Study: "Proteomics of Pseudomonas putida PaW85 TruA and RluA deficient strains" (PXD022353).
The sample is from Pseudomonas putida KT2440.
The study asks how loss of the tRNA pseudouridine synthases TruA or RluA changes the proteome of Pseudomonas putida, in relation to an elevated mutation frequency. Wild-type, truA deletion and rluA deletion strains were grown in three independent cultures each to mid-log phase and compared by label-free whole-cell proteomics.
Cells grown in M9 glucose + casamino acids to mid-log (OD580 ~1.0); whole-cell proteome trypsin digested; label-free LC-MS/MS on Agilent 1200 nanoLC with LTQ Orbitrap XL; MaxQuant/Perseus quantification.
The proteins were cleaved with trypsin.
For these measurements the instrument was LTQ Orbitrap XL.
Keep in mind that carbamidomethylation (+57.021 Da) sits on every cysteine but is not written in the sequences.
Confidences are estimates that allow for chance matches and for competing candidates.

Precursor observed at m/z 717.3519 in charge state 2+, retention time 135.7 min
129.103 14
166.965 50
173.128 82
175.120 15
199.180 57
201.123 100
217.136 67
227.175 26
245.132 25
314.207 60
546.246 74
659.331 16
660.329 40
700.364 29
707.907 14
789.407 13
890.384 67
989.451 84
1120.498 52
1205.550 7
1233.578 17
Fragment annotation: 175.12 -> y1 +R | 660.33 -> y5 | 890.38 -> y7 +DD | 989.45 -> y8 +V | 1120.50 -> y9 +M | 1233.58 -> y10 +L | 201.12 -> b2 +SI | 314.21 -> b3 +L | 173.13 -> a2 | 199.18 -> internal IL-CO | 217.14 -> internal LM-CO | 227.18 -> internal IL | 245.13 -> internal LM
Peptide call: SILMVDDDQEIR - 99%
Modified residues: none; Chemical formula: C59H100N16O23S; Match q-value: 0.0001; Taxon: Pseudomonas putida; Precursor neutral mass: 1432.689 Da; Residues the ladder does not order: S1-I2, D8-I11